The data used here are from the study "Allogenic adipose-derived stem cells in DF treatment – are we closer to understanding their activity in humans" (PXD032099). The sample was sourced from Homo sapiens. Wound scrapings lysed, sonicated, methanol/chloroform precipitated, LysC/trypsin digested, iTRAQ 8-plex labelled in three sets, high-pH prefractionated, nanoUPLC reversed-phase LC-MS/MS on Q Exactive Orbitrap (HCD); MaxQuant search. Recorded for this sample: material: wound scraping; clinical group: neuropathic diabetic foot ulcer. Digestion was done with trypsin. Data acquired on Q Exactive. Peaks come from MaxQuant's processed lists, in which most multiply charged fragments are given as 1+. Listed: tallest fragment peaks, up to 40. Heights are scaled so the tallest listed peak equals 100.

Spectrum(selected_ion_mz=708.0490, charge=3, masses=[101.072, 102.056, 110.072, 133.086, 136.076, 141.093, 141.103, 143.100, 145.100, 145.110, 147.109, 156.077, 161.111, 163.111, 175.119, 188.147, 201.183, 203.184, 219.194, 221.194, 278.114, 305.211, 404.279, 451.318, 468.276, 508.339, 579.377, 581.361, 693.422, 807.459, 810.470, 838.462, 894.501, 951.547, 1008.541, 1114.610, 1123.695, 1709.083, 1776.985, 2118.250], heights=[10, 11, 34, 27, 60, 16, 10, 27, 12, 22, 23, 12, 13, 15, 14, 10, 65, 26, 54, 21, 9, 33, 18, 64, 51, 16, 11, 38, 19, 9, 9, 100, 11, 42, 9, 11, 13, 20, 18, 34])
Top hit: [+304.2054]-YLQEIYNSNNQK[+304.2054]
Probability correct: 99%
Chemical formula: C80[13C]14H148N24[15N]2O29
Explained intensity: 49%
Backbone bonds with an ion: 10 of 11
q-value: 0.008
From protein: Fibrinogen gamma chain (FGG, P02679)
Protein's organism: Homo sapiens
Residues whose order the peaks leave open: Q3-E4
Fragment matches:
- 101.072: imm Q
- 102.056: imm E
- 136.076: imm Y
- 278.114: int YN
- 305.211: whole tag
- 451.318: y1+
- 468.276: b1+
- 579.377: y2+
- 581.361: b2+
- 693.422: y3+
- 807.459: y4+
- 810.470: a4+
- 838.462: b4+
- 894.501: y5+
- 951.547: b5+
- 1008.541: y6+
- 1114.610: b6+